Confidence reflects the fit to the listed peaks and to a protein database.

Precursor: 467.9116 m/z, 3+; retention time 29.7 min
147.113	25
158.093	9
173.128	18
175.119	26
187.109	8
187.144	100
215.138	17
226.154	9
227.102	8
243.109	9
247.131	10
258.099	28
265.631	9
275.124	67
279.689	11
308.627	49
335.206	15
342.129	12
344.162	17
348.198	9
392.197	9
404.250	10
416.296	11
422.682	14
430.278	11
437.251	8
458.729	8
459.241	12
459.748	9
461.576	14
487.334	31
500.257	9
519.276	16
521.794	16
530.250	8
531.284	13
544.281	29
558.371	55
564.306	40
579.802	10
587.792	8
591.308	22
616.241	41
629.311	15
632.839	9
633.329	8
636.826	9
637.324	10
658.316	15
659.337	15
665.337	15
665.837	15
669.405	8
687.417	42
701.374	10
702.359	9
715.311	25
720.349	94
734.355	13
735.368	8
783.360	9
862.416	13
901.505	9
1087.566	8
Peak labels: 147.113 y1+; 247.131 a2+; 275.124 b2+; 279.689 y5++; 308.627 b5++; 335.206 y6-H2O++; 342.129 PED internal; 416.296 y3+; 422.682 b7++; 487.334 y4+; 558.371 y5+; 564.306 y10++; 616.241 b5+; 632.839 y11++; 669.405 y6-H2O+; 687.417 y6+; 715.311 b6+; 901.505 y8+
First choice: HHPEDVEAALRK (prob. 0.99)
PTMs: none | Formula: C60H96N20O19 | Calculated mass: 1400.7161 Da | Precursor error: -2.2 ppm | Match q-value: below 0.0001 | Neutral mass: 1400.713 Da | Order not shown by the fragments: P3-E4, L10-R11

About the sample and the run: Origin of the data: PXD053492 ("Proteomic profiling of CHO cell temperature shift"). Species: Cricetulus griseus. Recorded for this sample: strain: CHO-K1 (monoclonal antibody producing); material: cells; medium: SFM-II; treatment: temperature shift to 31 °C. The digestion used trypsin. MS/MS on Orbitrap Eclipse, fragmentation by HCD.